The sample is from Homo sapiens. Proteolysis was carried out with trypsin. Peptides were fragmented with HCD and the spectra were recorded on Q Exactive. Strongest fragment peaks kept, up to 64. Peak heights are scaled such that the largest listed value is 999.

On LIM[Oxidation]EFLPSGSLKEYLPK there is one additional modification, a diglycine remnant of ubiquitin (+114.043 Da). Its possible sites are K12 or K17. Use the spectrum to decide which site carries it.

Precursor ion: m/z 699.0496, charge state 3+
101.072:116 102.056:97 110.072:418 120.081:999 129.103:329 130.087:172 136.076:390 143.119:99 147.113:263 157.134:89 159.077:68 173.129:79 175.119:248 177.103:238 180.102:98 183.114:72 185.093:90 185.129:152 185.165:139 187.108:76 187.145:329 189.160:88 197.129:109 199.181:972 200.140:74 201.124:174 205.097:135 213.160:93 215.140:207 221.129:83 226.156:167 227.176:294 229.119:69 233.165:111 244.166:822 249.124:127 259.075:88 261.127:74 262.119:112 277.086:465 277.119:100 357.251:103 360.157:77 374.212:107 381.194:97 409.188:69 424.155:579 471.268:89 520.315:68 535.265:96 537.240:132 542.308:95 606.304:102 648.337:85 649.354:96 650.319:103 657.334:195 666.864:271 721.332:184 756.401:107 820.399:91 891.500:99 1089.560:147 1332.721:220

The residue carrying it is K12: LIM[Oxidation]EFLPSGSLK[GG]EYLPK. The fragment evidence, y1 at 147.113, y2 at 244.166 and y3 at 357.251, agrees with K12 but not with K17.

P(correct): 90%
Interpreted peaks: {"102.06": "immonium E", "120.08": "immonium F", "129.10": "y1-18", "130.09": "y1-17", "136.08": "immonium Y", "147.11": "y1", "173.13": "int SL-28", "183.11": "int SL-18", "185.09": "int PS", "199.18": "a2", "201.12": "int SL", "226.16": "y2-18", "227.18": "b2", "244.17": "y2", "249.12": "int EF-28", "259.08": "int M[Oxidation]E-18", "261.13": "int IM[Oxidation]", "277.09": "int M[Oxidation]E", "277.12": "int EF", "357.25": "y3", "374.21": "b3", "424.16": "int M[Oxidation]EF", "520.32": "y4", "537.24": "int IM[Oxidation]EF", "648.34": "int LK[GG]EY", "649.35": "y5", "650.32": "b5", "666.86": "y11^2+", "891.50": "y6", "1332.72": "y11"}